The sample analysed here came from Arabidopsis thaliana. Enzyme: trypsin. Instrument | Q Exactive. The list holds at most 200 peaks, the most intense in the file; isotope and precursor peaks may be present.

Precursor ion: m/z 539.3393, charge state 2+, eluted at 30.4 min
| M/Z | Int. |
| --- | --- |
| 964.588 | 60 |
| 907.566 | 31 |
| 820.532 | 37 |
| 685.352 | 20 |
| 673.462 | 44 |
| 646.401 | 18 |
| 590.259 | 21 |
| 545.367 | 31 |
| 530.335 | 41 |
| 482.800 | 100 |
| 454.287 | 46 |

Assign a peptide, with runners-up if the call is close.
LGSFKLLTAK
Reliability: very strong

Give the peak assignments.
482.800 y9^2, 964.588 y9, 454.287 y8^2, 673.462 y6, 530.335 p-H2O^2, 820.532 y7, 907.566 y8, 545.367 y5, 646.401 b6

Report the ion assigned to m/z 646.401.
m/z 646.401 is identified as b6, representing the first 6 residues (LGSFKL), charge 1+.

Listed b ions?
b6.